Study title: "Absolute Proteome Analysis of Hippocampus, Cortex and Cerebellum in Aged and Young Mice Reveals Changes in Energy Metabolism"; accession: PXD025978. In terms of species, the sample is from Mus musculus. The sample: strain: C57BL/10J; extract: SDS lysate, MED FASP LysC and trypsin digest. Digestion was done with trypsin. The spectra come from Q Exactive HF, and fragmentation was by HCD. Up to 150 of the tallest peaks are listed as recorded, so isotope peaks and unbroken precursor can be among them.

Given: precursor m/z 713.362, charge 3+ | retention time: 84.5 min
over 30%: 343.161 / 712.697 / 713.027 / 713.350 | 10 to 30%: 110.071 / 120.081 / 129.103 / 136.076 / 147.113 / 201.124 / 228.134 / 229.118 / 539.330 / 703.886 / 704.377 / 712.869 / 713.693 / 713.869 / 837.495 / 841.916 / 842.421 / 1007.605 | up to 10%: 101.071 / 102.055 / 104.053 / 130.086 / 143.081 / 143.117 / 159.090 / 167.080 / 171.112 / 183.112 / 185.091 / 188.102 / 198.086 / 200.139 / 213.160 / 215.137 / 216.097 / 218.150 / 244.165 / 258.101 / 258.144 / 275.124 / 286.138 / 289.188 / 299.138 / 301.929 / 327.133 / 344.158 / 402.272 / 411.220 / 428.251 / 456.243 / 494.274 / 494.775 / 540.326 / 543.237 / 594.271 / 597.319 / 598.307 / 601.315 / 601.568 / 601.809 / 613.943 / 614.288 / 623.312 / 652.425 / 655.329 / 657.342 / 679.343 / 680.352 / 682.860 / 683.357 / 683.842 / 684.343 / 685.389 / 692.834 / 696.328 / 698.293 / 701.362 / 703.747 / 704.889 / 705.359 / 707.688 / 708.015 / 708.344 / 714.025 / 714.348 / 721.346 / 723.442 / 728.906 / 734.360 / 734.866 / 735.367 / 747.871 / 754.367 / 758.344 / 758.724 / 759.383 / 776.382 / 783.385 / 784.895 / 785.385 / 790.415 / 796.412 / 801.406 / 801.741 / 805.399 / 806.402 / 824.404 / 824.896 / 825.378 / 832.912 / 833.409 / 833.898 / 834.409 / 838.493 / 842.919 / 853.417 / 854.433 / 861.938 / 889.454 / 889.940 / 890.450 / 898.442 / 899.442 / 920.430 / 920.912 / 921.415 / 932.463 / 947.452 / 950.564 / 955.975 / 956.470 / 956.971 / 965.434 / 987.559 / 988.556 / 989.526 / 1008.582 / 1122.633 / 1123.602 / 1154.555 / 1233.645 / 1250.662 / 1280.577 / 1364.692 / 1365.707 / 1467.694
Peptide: GGIDINTCNQN(+0.98)GLNALHLAAK (prob. 95%)
Modifications: deamidation on N11; Theoretical neutral mass: 2137.0586 Da; Share of listed intensity explained: 36%; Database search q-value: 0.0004; Protein match: Ankyrin-2 (Ank2, Q8C8R3); Residues: 53-73; Taxon: Mus musculus; Measured neutral mass: 2137.064 Da
Matched peaks: 101.071 (imm Q), 110.071 (imm H), 129.103 (y1-H2O), 130.086 (y1-NH3), 143.081 (AA internal), 143.117 (GI-CO internal), 147.113 (y1), 171.112 (GI internal), 188.102 (NT-CO internal), 198.086 (NT-H2O internal), 200.139 (a3), 201.124 (y2-NH3), 216.097 (NT internal), 218.150 (y2), 228.134 (b3), 229.118 (ID internal), 286.138 (GID internal), 289.188 (y3), 343.161 (b4), 402.272 (y4), 428.251 (a5), 456.243 (b5), 539.330 (y5), 682.860 (y13(2+)), 707.688 (parent-NH3(3+)), 723.442 (y7), 776.382 (y15-NH3(2+)), 784.895 (y15(2+)), 832.912 (y16-H2O(2+)), 833.409 (y16-NH3(2+)), 837.495 (y8), 838.493 (y8 13C), 841.916 (y16(2+)), 842.421 (y16(2+) 13C), 842.919 (y16(2+) 13C2), 889.454 (y17-H2O(2+)), 889.940 (y17-NH3(2+)), 947.452 (y18-NH3(2+)), 950.564 (y9), 955.975 (y18(2+)), 956.470 (y18(2+) 13C), 956.971 (y18(2+) 13C2), 1007.605 (y10), 1122.633 (y11), 1233.645 (y12-NH3)